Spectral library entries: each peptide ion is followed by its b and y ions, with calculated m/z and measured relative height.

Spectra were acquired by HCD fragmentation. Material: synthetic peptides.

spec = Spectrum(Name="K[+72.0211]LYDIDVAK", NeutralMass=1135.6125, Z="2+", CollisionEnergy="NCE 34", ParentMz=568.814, msms=[(147.113, 315, "y1"), (218.150, 245, "y2"), (314.207, 230, "b2"), (317.218, 205, "y3"), (432.245, 167, "y4"), (477.271, 109, "b3"), (545.329, 234, "y5"), (592.298, 64, "b4"), (660.356, 246, "y6"), (705.382, 22, "b5"), (820.409, 57, "b6"), (823.420, 999, "y7"), (936.504, 285, "y8")])

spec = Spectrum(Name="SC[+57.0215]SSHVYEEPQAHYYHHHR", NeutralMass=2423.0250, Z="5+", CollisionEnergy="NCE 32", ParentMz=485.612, msms=[(175.119, 350, "y1"), (225.122, 380, "y3^2"), (248.070, 210, "b2"), (280.100, 60, "b5^2"), (293.651, 80, "y4^2"), (312.178, 380, "y2"), (350.499, 80, "y7^3"), (374.178, 60, "y8^3"), (375.183, 30, "y5^2"), (449.215, 779, "y10^3"), (456.715, 170, "y6^2"), (525.244, 390, "y7^2"), (559.193, 110, "b5"), (560.763, 450, "y8^2"), (586.296, 230, "y4"), (589.598, 70, "y13^3"), (624.792, 170, "y9^2"), (659.272, 30, "b16^3"), (673.318, 999, "y10^2"), (737.840, 160, "y11^2"), (749.359, 270, "y5"), (802.361, 150, "y12^2"), (883.893, 130, "y13^2"), (912.422, 250, "y6"), (933.427, 20, "y14^2"), (950.367, 20, "b8"), (1049.481, 90, "y7"), (1079.410, 20, "b9"), (1120.518, 50, "y8")])

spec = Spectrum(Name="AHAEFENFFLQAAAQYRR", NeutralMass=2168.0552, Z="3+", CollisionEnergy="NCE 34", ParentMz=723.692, msms=[(175.119, 140, "y1"), (209.103, 949, "b2"), (280.140, 210, "b3"), (409.183, 80, "b4"), (418.230, 10, "y7^2"), (482.260, 20, "y8^2"), (538.802, 20, "y9^2"), (556.251, 10, "b5"), (612.336, 40, "y10^2"), (685.294, 10, "b6"), (685.870, 40, "y11^2"), (693.379, 20, "y5"), (703.330, 20, "b12^2"), (742.891, 130, "y12^2"), (764.416, 20, "y6"), (799.337, 30, "b7"), (807.413, 130, "y13^2"), (835.453, 30, "y7"), (880.947, 280, "y14^2"), (945.468, 370, "y15^2"), (980.987, 999, "y16^2"), (1049.516, 10, "y17^2"), (1076.596, 20, "y9"), (1093.474, 20, "b9"), (1223.664, 10, "y10")])

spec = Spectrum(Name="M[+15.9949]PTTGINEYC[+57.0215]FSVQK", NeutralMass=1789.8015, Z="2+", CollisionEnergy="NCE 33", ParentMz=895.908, msms=[(147.113, 803, "y1"), (245.095, 999, "b2"), (275.171, 359, "y2"), (346.143, 261, "b3"), (374.240, 545, "y3"), (447.191, 304, "b4"), (461.272, 618, "y4"), (608.340, 376, "y5"), (731.339, 207, "b7"), (1344.625, 346, "y11")])

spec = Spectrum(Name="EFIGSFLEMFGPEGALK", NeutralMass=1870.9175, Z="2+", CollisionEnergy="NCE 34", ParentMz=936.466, msms=[(147.113, 157, "y1"), (260.197, 139, "y2"), (277.118, 832, "b2"), (331.234, 77, "y3"), (388.255, 334, "y4"), (390.202, 151, "b3"), (447.224, 38, "b4"), (517.298, 27, "y5"), (534.256, 126, "b5"), (614.351, 497, "y6"), (671.372, 999, "y7"), (681.324, 56, "b6"), (818.441, 659, "y8"), (923.451, 25, "b8"), (949.481, 592, "y9"), (1054.491, 25, "b9"), (1078.524, 556, "y10"), (1191.608, 471, "y11"), (1338.676, 276, "y12"), (1425.708, 150, "y13"), (1482.730, 431, "y14"), (1595.814, 74, "y15")])

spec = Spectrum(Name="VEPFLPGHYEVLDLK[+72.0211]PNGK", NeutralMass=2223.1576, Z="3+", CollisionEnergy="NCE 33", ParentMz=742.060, msms=[(147.113, 38, "y1"), (204.134, 100, "y2"), (229.118, 299, "b2"), (308.177, 13, "y5^2"), (318.177, 59, "y3"), (326.171, 9, "b3"), (364.719, 18, "y6^2"), (415.230, 999, "y4"), (439.232, 5, "b8^2"), (473.239, 14, "b4"), (520.764, 53, "b9^2"), (586.324, 6, "b5"), (615.346, 189, "y5"), (634.819, 58, "b11^2"), (728.430, 148, "y6"), (742.891, 81, "y12^2"), (771.402, 18, "y13^2"), (819.928, 401, "y14^2"), (843.457, 228, "y7"), (876.470, 182, "y15^2"), (877.457, 88, "b8"), (950.004, 46, "y16^2"), (956.541, 192, "y8"), (998.531, 97, "y17^2"), (1040.520, 80, "b9"), (1055.609, 102, "y9"), (1184.652, 103, "y10"), (1268.631, 89, "b11"), (1347.715, 93, "y11"), (1381.715, 75, "b12"), (1484.774, 41, "y12"), (1541.796, 18, "y13"), (1638.849, 72, "y14")])

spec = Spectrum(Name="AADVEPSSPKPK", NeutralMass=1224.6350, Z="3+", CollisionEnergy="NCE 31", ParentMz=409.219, msms=[(143.081, 380, "b2"), (147.113, 40, "y1"), (235.160, 30, "y4^2"), (244.166, 350, "y2"), (258.108, 210, "b3"), (278.676, 20, "y5^2"), (357.177, 20, "b4"), (370.719, 410, "y7^2"), (372.261, 40, "y3"), (469.313, 290, "y4"), (486.219, 30, "b5"), (542.288, 10, "y10^2"), (556.345, 160, "y5"), (643.377, 230, "y6"), (740.430, 999, "y7"), (869.473, 130, "y8")])

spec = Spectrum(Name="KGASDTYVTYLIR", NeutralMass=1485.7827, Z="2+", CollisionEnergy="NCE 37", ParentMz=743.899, msms=[(175.119, 539, "y1"), (186.124, 120, "b2"), (257.161, 180, "b3"), (288.203, 90, "y2"), (344.193, 70, "b4"), (401.287, 130, "y3"), (459.220, 230, "b5"), (462.227, 10, "b9^2"), (560.267, 40, "b6"), (564.350, 190, "y4"), (665.398, 500, "y5"), (723.331, 110, "b7"), (764.466, 549, "y6"), (822.399, 60, "b8"), (923.447, 50, "b9"), (927.530, 569, "y7"), (1028.578, 959, "y8"), (1086.510, 60, "b10"), (1143.604, 430, "y9"), (1199.594, 40, "b11"), (1230.636, 559, "y10"), (1301.674, 360, "y11"), (1358.695, 999, "y12")])

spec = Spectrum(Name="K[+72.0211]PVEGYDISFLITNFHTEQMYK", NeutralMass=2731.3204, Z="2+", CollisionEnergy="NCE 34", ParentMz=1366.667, msms=[(298.176, 313, "b2"), (397.245, 999, "b3"), (526.287, 404, "b4"), (936.424, 314, "y7"), (1298.583, 314, "y10")])

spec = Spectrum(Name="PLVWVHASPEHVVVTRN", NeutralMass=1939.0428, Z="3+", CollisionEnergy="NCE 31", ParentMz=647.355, msms=[(133.061, 80, "y1"), (211.144, 999, "b2"), (289.162, 30, "y2"), (310.213, 500, "b3"), (366.713, 40, "b6^2"), (390.210, 100, "y3"), (402.232, 20, "b7^2"), (412.741, 240, "y7^2"), (445.748, 30, "b8^2"), (477.262, 20, "y8^2"), (489.278, 260, "y4"), (496.292, 220, "b4"), (525.788, 190, "y9^2"), (558.795, 30, "b10^2"), (569.304, 190, "y10^2"), (588.346, 759, "y5"), (595.360, 140, "b5"), (604.823, 180, "y11^2"), (627.325, 390, "b11^2"), (673.352, 899, "y12^2"), (676.859, 150, "b12^2"), (687.415, 420, "y6"), (722.886, 400, "y13^2"), (726.393, 40, "b13^2"), (732.419, 60, "b6"), (803.456, 70, "b7"), (815.926, 440, "y14^2"), (824.474, 100, "y7"), (865.460, 370, "y15^2"), (890.488, 70, "b8"), (922.002, 110, "y16^2"), (953.516, 40, "y8"), (1050.569, 210, "y9"), (1116.584, 150, "b10"), (1137.601, 180, "y10"), (1208.638, 120, "y11"), (1253.643, 20, "b11"), (1345.697, 40, "y12")])

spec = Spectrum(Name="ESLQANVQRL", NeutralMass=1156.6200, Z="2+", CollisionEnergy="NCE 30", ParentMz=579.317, msms=[(217.082, 130, "b2"), (288.203, 180, "y2"), (330.166, 30, "b3"), (414.738, 50, "y7^2"), (416.262, 320, "y3"), (458.225, 40, "b4"), (471.280, 50, "y8^2"), (515.330, 210, "y4"), (529.262, 30, "b5"), (629.373, 529, "y5"), (700.410, 999, "y6"), (742.373, 10, "b7"), (828.469, 509, "y7"), (941.553, 100, "y8"), (1028.585, 20, "y9")])

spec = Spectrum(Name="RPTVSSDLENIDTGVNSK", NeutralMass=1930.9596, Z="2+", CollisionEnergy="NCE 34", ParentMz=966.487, msms=[(147.113, 266, "y1"), (234.145, 558, "y2"), (348.188, 982, "y3"), (447.256, 277, "y4"), (605.325, 526, "y6"), (743.363, 818, "b14^2"), (743.368, 818, "b7"), (1099.538, 655, "b10"), (1212.622, 281, "b11"), (1327.649, 999, "b12")])

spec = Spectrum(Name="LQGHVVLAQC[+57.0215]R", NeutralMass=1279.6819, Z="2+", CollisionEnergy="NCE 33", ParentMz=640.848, msms=[(175.119, 79, "y1"), (242.150, 153, "b2"), (436.230, 222, "b4"), (463.208, 99, "y3"), (491.766, 159, "y8^2"), (520.277, 111, "y9^2"), (534.245, 258, "y4"), (535.299, 156, "b5"), (634.367, 47, "b6"), (647.329, 422, "y5"), (746.398, 999, "y6"), (845.466, 720, "y7"), (982.525, 70, "y8"), (1039.547, 465, "y9")])

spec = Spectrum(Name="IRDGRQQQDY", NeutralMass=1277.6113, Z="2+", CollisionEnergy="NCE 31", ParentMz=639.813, msms=[(182.081, 20, "y1"), (270.192, 40, "b2"), (297.108, 30, "y2"), (363.704, 20, "b6^2"), (385.219, 90, "b3"), (427.733, 40, "b7^2"), (491.762, 40, "b8^2"), (549.276, 999, "b9^2"), (583.271, 20, "y9^2"), (598.342, 20, "b5"), (894.406, 80, "y7"), (1009.433, 80, "y8")])